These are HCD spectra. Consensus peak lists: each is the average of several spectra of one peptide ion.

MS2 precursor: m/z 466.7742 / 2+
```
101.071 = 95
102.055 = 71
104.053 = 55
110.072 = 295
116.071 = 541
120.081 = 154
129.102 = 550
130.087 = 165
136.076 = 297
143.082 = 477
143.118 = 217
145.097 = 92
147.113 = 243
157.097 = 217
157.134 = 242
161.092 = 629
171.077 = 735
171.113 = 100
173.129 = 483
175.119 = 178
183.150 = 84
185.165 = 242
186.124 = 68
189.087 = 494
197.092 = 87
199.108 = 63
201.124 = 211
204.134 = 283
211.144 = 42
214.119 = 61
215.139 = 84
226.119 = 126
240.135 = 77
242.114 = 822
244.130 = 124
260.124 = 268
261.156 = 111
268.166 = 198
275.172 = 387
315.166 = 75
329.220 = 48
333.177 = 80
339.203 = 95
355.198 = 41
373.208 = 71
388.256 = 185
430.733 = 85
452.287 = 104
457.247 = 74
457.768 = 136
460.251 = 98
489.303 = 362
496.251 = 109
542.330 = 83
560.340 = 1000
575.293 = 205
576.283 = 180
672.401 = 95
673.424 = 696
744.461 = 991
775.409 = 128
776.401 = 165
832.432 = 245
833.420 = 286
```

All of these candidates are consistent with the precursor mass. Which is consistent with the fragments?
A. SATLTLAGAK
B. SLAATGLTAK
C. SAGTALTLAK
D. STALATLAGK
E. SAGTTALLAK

D, that is, STALATLAGK.

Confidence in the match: firm, 99%
Explained peaks: y1-H2O (129.10), y1-NH3 (130.09), y1 (147.11), a2 (161.09), b2-H2O (171.08), y2-H2O (186.12), b2 (189.09), y2 (204.13), int. TL (215.14), b3-H2O (242.11), b3 (260.12), y3 (275.17), b4-H2O (355.20), b4 (373.21), y4 (388.26), precursor-H2O^2 (457.77), y5 (489.30), y6-H2O (542.33), y6 (560.34), y7 (673.42), y8 (744.46)